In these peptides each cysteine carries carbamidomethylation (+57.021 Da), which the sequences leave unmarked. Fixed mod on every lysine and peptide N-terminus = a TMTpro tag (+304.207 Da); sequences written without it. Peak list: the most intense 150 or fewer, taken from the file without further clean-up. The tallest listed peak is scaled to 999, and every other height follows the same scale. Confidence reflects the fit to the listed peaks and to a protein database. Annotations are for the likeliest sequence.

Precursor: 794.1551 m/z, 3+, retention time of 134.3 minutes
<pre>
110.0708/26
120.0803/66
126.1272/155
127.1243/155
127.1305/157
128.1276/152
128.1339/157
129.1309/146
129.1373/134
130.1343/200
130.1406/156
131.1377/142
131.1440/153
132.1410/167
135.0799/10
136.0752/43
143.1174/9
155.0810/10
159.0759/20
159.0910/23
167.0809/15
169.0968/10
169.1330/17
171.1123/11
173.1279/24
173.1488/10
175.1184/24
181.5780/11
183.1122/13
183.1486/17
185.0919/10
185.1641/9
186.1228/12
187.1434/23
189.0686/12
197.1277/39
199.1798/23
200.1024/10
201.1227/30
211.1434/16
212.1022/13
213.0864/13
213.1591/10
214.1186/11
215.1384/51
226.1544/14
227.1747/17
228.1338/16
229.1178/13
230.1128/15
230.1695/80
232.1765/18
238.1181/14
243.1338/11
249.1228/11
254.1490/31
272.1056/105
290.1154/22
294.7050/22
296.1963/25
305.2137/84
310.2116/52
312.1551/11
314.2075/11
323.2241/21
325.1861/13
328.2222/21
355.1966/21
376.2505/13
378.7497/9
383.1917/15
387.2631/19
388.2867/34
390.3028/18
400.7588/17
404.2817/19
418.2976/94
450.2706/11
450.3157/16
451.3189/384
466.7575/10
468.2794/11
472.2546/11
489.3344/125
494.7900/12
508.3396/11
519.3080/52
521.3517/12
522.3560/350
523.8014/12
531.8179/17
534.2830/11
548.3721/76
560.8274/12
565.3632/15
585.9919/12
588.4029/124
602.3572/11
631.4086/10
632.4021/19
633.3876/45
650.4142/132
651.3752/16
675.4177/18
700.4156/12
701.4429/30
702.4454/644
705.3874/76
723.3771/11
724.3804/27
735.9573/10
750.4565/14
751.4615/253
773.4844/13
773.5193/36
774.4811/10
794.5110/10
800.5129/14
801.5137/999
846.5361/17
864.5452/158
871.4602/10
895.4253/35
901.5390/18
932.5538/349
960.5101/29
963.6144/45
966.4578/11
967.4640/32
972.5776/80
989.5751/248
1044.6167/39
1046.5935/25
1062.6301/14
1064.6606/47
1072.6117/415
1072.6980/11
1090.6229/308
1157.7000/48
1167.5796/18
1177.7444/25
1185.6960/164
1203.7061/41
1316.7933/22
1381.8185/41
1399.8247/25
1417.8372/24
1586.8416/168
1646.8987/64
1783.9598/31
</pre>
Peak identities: 126.1272 [reporter ion], 127.1243 [reporter ion], 127.1305 [reporter ion], 128.1276 [reporter ion], 128.1339 [reporter ion], 129.1309 [reporter ion], 129.1373 [reporter ion], 130.1343 [reporter ion], 130.1406 [reporter ion], 131.1377 [reporter ion], 131.1440 [reporter ion], 132.1410 [reporter ion], 143.1174 [internal AV-28], 159.0759 [internal GT], 171.1123 [internal AV], 173.1279 [internal TV-28], 183.1122 [internal TV-18], 185.1641 [internal VL-28], 186.1228 [internal VN-28], 187.1434 [internal TL-28], 189.0686 [internal MG], 197.1277 [internal TL-18], 199.1798 [internal LL-28], 200.1024 [internal QA], 201.1227 [internal TV], 212.1022 [internal TQ-18], 213.1591 [internal VL], 214.1186 [internal VN], 215.1384 [internal TL], 227.1747 [internal LL], 230.1128 [internal TQ], 272.1056 [internal MGT-18], 290.1154 [internal MGT], 296.1963 [internal LTV-18], 305.2137 [intact tag], 310.2116 [internal TLL-18], 314.2075 [internal LTV], 328.2222 [internal TLL], 390.3028 [a1], 418.2976 [b1], 451.3189 [y1], 489.3344 [b2], 522.3560 [y2], 588.4029 [b3], 632.4021 [y3-18], 633.3876 [y3-17], 650.4142 [y3], 702.4454 [b4], 751.4615 [y4], 773.5193 [a5], 801.5137 [b5], 846.5361 [y5-18], 864.5452 [y5], 932.5538 [b6], 963.6144 [y6], 989.5751 [b7], 1062.6301 [a8], 1064.6606 [y7], 1072.6117 [b8-18], 1090.6229 [b8], 1177.7444 [y8], 1185.6960 [b9-18], 1203.7061 [b9], 1316.7933 [b10], 1399.8247 [b11-18], 1417.8372 [b11]
Ranking:
* LAVNVMGTLLTVLTQAK [0.99]
Molecular formula: C95[13C]14H192N22[15N]4O29S
Mass error: +0.6 ppm
Bonds covered: 16 of 16
Protein: Integrator complex subunit 2 (Ints2, Q80UK8)
Taxon: Mus musculus
Measured neutral mass: 2379.443 Da

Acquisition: The origin of the sample is Mus musculus. Sample details: material: chondrocytes; extract: total protein (unenriched); fraction: 10. Digest: trypsin. Data acquired on Orbitrap Fusion Lumos.